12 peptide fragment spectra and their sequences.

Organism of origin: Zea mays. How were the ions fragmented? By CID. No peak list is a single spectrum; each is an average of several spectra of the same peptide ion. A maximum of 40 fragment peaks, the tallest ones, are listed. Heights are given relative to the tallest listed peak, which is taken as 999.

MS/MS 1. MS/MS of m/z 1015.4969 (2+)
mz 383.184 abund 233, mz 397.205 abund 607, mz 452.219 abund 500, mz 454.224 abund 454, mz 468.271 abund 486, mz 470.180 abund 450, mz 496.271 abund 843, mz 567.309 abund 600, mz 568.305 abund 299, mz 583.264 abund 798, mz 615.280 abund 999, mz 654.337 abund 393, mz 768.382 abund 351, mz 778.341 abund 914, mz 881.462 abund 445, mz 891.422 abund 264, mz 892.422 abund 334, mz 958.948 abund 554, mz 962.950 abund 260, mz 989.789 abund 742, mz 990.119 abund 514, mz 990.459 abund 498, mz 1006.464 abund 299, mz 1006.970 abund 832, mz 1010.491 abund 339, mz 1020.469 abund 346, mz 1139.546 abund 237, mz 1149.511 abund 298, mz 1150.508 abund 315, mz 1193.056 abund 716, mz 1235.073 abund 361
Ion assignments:
452.22 y3
615.28 y4
778.34 y5
891.42 y6
1020.47 y7
1149.51 y8
958.95 y16++
397.21 b4
496.27 b5
567.31 b6
654.34 b7
768.38 b8
881.46 b9
1010.49 b10
1139.55 b11
468.27 a5
1006.46 prec-H2O++
1006.97 prec-NH3++
383.18 PADV internal
454.22 PADVA internal
568.31 b6 iso1
1150.51 y8 iso1
Potential peptides:
  LPADVASNLEELYYNYR (prob. 99%)
Order taken from the database: P2-D4, N15-R17

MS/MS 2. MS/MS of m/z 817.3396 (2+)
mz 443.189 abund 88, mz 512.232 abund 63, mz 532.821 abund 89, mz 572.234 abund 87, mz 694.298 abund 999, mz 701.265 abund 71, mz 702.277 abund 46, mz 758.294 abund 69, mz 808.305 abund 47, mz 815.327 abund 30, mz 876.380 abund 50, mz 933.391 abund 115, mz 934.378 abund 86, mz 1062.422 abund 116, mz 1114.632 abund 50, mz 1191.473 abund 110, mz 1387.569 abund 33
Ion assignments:
876.38 y8
933.39 y9
1062.42 y10
1191.47 y11
1387.57 y13
694.30 y13++
443.19 b4
572.23 b5
701.27 b6
758.29 b7
815.33 b8
808.31 prec-H2O++
512.23 PVEEG internal
702.28 b6 iso1
Potential peptides:
  N(+0.98)MPVEEGGPGEEMEK (prob. 90%)
Order taken from the database: N1-M2, P3-V4, P9-K15

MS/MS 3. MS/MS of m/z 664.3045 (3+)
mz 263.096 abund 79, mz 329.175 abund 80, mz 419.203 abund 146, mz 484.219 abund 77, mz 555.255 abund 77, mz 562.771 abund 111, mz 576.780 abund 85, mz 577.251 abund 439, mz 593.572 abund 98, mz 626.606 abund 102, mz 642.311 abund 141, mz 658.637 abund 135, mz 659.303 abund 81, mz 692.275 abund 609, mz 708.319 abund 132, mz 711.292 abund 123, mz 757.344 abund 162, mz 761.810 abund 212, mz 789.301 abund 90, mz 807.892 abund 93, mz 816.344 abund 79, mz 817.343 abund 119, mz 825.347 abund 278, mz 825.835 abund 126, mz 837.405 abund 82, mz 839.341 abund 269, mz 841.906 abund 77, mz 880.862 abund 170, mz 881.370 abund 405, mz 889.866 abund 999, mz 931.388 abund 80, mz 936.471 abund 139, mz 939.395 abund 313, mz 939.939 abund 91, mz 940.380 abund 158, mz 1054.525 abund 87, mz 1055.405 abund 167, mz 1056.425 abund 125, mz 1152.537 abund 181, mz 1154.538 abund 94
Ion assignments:
577.25 y5
692.28 y6
839.34 y7
940.38 y8
1055.41 y9
825.35 y14++
889.87 y15++
593.57 y15+++
939.40 y16++
626.61 y16+++
837.41 b7
419.20 b7++
936.47 b8
1152.54 b10
576.78 b10++
816.34 y14-H2O++
880.86 y15-H2O++
881.37 y15-NH3++
263.10 FD internal
1056.43 y9 iso1
Potential peptides:
  LVEQTHEVDTFDSEGER (prob. 99%)
Order taken from the database: Q4-E7, S13-R17

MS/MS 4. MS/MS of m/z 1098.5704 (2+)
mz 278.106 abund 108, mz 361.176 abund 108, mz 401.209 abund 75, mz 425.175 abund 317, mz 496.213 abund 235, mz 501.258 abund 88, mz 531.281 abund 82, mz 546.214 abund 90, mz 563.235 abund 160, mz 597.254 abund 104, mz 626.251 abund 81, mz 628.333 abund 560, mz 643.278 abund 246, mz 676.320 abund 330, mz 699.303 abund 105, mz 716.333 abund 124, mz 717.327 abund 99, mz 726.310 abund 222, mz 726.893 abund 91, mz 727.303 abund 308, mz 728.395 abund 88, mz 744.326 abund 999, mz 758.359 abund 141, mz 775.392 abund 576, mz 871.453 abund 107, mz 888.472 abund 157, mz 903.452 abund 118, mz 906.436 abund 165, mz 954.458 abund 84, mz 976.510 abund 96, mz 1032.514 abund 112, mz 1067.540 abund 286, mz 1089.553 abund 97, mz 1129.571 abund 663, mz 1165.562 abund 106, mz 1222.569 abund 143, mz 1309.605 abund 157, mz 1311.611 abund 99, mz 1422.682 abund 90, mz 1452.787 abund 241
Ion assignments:
401.21 y3
1032.51 y10
1129.57 y11
1452.79 y14
726.89 y14++
278.11 b2
425.18 b3
496.21 b4
643.28 b5
744.33 b6
954.46 b8
1067.54 b9
626.25 b5-NH3
726.31 b6-H2O
727.30 b6-NH3
716.33 a6
1089.55 prec-H2O++
717.33 a6 iso1
Potential peptides:
  NYFAFTPLLPSVTSGTVEPR (prob. 90%)
Order taken from the database: N1-Y2, P7-L8, S11-V17, E18-R20

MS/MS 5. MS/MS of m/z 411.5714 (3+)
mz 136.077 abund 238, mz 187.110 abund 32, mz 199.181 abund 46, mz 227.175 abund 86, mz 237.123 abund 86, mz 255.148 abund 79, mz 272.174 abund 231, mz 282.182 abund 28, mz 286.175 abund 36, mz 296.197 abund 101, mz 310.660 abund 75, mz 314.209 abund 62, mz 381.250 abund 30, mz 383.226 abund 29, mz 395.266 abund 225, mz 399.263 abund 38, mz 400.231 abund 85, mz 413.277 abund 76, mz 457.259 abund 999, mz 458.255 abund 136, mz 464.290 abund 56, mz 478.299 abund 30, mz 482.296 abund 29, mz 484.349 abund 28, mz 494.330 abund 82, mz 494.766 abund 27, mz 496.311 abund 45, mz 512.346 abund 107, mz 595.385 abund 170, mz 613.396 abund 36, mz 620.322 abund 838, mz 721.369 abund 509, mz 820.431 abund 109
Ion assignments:
272.17 y2
400.23 y3
457.26 y4
620.32 y5
310.66 y5++
721.37 y6
820.43 y7
227.18 b2
314.21 b3
413.28 b4
512.35 b5
613.40 b6
255.15 y2-NH3
494.77 y9-H2O++
296.20 b3-H2O
395.27 b4-H2O
494.33 b5-H2O
595.39 b6-H2O
199.18 a2
484.35 a5
187.11 SV internal
286.18 SVV internal
399.26 LSVV internal
136.08 imm(Y)
458.26 y4 iso1
Potential peptides:
  LLSVVTYGQPR (prob. 99%)
Order taken from the database: P10-R11

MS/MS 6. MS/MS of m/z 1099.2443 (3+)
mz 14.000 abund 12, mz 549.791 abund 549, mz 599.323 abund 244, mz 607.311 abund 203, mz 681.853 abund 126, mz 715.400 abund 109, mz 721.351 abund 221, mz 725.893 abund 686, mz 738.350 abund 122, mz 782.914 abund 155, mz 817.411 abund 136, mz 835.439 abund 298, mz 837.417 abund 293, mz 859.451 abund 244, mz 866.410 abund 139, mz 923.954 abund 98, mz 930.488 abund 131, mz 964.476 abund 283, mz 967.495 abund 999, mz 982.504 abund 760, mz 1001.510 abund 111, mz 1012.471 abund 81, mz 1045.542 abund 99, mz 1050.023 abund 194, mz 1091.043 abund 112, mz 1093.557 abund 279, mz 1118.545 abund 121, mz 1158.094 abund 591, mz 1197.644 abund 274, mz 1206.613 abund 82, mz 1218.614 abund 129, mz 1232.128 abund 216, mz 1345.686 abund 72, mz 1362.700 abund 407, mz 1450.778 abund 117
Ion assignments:
715.40 y7
859.45 y9
930.49 y10
549.79 y12++
1197.64 y13
599.32 y13++
1450.78 y16
725.89 y16++
782.91 y17++
967.50 y22++
1045.54 y24++
1158.09 y26++
607.31 b6
721.35 b7
1206.61 b11
1362.70 b13
817.41 b8-NH3
964.48 b9-NH3
1093.56 prec-NH3+++
Potential peptides:
  PNANPLNLFPQGVPSGGANPGVVPAAGSGALDALR (prob. 90%)
Order taken from the database: P1-L6, L8-F9, P10-Q11, G12-V13, P14-A18, P20-V22, P24-A25, G27-S28, G29-R35

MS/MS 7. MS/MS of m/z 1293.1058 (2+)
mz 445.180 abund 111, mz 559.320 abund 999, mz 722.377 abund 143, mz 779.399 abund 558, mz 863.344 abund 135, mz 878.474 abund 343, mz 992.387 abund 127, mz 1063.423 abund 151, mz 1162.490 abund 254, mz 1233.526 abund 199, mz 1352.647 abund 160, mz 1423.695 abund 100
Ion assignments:
559.32 y5
722.38 y6
779.40 y7
878.47 y8
1352.65 y12
1423.70 y13
445.18 b4
863.34 b8
992.39 b9
1063.42 b10
1162.49 b11
1233.53 b12
Potential peptides:
  NAC(+57.02)VSTTEEAVASC(+57.02)QVVGYPAMIK (prob. 90%)
Order taken from the database: N1-V4, S5-E8, S13-V16, P20-K24

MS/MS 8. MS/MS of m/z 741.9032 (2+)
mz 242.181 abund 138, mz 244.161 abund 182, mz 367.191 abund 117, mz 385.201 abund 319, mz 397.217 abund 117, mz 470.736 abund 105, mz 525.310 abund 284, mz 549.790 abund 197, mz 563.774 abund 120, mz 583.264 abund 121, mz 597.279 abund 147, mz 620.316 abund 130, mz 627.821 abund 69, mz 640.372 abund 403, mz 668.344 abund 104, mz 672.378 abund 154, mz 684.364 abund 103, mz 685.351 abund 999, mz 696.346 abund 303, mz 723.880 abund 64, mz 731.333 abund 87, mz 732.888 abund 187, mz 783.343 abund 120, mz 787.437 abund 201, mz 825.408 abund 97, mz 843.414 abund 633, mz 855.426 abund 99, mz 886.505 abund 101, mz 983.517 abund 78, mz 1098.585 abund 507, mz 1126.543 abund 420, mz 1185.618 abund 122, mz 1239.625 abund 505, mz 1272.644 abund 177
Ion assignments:
244.16 y2
640.37 y5
787.44 y6
886.51 y7
1098.59 y9
549.79 y9++
1185.62 y10
1272.64 y11
685.35 y12++
385.20 b4
597.28 b6
696.35 b7
843.41 b8
1126.54 b10
1239.63 b11
684.36 b12++
525.31 y4-H2O
983.52 y8-H2O
627.82 y11-H2O++
367.19 b4-H2O
825.41 b8-H2O
668.34 a7
732.89 prec-H2O++
242.18 LK internal
397.22 PWL internal
583.26 PSSPDV internal
Potential peptides:
  LPSSPDVFPWLKP (prob. 99%)
Order taken from the database: P5-D6, P9-W10

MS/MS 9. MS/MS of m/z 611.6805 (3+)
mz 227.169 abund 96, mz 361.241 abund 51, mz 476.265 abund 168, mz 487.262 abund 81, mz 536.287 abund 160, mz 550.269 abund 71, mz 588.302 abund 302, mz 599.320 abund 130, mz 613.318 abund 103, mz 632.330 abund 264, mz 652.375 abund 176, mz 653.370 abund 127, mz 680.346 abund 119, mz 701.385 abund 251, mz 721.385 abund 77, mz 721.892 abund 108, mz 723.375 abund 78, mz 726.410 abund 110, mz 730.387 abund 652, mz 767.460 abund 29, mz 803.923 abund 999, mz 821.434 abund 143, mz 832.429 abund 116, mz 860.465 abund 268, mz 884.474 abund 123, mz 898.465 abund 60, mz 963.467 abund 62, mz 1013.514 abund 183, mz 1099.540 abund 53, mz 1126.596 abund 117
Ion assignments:
361.24 y3
476.27 y4
613.32 y5
726.41 y6
884.47 y8
1013.51 y9
1126.60 y10
632.33 y11++
730.39 y13++
487.26 y13+++
803.92 y14++
536.29 y14+++
860.47 y15++
721.39 y13-H2O++
721.89 y13-H2O++ iso1
Potential peptides:
  LLFPVHLEGTLHDITK (prob. 99%)
Order taken from the database: P4-V5, G9-T10, I14-K16

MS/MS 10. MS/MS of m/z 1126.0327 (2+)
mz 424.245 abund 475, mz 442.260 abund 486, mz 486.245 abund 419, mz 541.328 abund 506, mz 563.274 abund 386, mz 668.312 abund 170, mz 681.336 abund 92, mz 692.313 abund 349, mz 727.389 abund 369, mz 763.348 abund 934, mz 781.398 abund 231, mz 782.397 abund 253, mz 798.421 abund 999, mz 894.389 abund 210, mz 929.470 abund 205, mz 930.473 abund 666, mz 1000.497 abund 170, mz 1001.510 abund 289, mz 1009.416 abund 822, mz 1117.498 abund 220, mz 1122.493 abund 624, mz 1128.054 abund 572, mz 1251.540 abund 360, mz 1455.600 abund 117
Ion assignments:
563.27 y5
692.31 y6
763.35 y7
894.39 y8
1009.42 y9
1122.49 y10
1251.54 y11
442.26 b4
541.33 b5
727.39 b7
798.42 b8
929.47 b9
1000.50 b10
424.25 b4-H2O
781.40 b8-NH3
1117.50 prec-NH3++
Potential peptides:
  LQSLVDAAMAELDMAEDATTR (prob. 99%)
Order taken from the database: L1-L4, D6-A7, D17-R21

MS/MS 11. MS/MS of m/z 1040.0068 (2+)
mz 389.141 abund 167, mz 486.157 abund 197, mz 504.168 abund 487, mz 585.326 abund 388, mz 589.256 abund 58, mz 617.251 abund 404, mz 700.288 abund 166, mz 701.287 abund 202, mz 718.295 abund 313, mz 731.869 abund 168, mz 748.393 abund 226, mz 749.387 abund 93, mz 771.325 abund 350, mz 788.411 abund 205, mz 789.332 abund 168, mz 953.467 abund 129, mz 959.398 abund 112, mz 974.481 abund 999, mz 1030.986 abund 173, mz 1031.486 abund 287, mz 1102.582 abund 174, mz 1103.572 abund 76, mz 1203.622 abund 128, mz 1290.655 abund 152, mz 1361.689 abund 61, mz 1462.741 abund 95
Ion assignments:
585.33 y5
748.39 y6
974.48 y8
1102.58 y9
1203.62 y10
1290.66 y11
1361.69 y12
1462.74 y13
731.87 y13++
788.41 y14++
953.47 y17++
389.14 b3
504.17 b4
617.25 b5
718.30 b6
789.33 b7
486.16 b4-H2O
700.29 b6-H2O
771.33 b7-H2O
959.40 b9-H2O
589.26 a5
1030.99 prec-H2O++
1031.49 prec-NH3++
749.39 y6 iso1
1103.57 y9 iso1
Potential peptides:
  (+42.01)-MNTDITASTKPEYPVVDR (prob. 99%)
Order taken from the database: N2-T3, P11-E12, P14-R18

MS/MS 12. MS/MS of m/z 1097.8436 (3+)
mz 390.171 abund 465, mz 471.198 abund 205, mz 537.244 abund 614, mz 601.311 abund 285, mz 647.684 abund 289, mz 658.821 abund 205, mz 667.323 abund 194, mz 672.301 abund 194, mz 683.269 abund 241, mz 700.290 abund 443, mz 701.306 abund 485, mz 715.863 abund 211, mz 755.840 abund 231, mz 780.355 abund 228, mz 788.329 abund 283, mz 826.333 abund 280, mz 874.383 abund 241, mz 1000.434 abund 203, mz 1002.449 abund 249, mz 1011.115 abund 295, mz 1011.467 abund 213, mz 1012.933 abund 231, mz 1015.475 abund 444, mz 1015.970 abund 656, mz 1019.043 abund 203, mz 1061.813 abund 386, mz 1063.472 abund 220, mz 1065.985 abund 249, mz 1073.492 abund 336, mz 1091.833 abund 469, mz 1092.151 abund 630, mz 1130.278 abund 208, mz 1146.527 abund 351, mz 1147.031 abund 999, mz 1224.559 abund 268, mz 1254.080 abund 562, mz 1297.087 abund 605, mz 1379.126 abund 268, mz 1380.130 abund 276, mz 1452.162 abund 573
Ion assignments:
667.32 y7
601.31 y13++
658.82 y14++
1015.48 y21++
1146.53 y23++
1224.56 y25++
390.17 b3
537.24 b4
700.29 b5
1000.43 b9
683.27 b5-NH3
826.33 b7-H2O
672.30 a5
1091.83 prec-H2O+++
1092.15 prec-NH3+++
1015.97 y21++ iso1
Potential peptides:
  NFQFYSGGVFDGPC(+57.02)GTQLDHGVAAVGYGTAAK (prob. 90%)
Order taken from the database: N1-Q3, S6-G7, G8-V9, F10-D11, G12-L18, H20-V25, G26-K32